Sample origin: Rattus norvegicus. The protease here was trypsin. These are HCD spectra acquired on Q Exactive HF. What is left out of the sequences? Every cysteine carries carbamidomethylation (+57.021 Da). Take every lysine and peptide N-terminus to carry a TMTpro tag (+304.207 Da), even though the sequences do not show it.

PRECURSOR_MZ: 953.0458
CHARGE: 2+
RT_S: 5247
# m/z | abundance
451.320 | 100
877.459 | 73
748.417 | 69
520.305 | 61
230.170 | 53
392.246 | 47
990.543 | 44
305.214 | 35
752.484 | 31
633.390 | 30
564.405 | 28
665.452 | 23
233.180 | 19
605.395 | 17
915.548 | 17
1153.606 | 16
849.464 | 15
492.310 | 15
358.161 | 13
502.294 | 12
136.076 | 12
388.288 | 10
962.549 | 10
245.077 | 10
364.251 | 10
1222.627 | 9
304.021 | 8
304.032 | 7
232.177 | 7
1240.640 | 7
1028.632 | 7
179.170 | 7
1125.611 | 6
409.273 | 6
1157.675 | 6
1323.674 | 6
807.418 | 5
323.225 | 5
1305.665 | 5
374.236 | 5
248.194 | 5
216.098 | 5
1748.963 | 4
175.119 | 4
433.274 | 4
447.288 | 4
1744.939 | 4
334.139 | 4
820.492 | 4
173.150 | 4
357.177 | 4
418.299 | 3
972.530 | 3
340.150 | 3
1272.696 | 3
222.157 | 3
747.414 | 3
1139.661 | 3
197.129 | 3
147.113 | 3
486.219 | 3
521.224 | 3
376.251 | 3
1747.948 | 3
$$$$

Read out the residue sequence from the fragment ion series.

In neutral form, the 2+ precursor at m/z 953.0458 has a mass of 1904.077 Da.

y ladder from the C-terminus, baseline water + proton = 19.018:
y1 451.320: +432.302 = K(+304.21)
y2 564.405: +113.085 = L/I
y3 665.452: +101.047 = T
y4 752.484: +87.032 = S
y5 915.548: +163.064 = Y
y6 1028.632: +113.084 = L/I
y7 1157.675: +129.043 = E
y8 1272.696: +115.021 = D
How far from the last y ion to MH+? 632.39 = an open gap

b-ion ladder, read starting at the N-terminus, from a single proton (1.007):
b1 392.246: +391.239 = S with the terminal +304.21
b2 520.305: +128.059 = Q
b3 633.390: +113.085 = L/I
b4 748.417: +115.027 = D
b5 877.459: +129.042 = E
b6 990.543: +113.084 = L/I
b7 1153.606: +163.063 = Y
b8 1240.640: +87.034 = S
From the end of the b ladder to the whole peptide (MH+, less water): 646.43 = an open gap

Peptide match SQIDELYSTIK; calc. mass 1904.075 Da. The masses do not tell L from I, so that choice is not read from the ladders.

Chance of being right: 99%
Fragment assignments: immonium Y (136.076), internal DE (245.077), whole tag (305.214), internal IDE-H2O (340.150), internal QID (357.177), internal IDE (358.161), a1 (364.251), b1 (392.246), y1 (451.320), internal QIDE (486.219), a2 (492.310), b2-H2O (502.294), b2 (520.305), internal DELY (521.224), y2 (564.405), a3 (605.395), b3 (633.390), y3 (665.452), b4 (748.417), y4 (752.484), a5 (849.464), b5 (877.459), y5 (915.548), a6 (962.549), b6-H2O (972.530), b6 (990.543), y6 (1028.632), a7 (1125.611), y7-H2O (1139.661), b7 (1153.606), y7 (1157.675), b8-H2O (1222.627), b8 (1240.640), y8 (1272.696), b9-H2O (1323.674)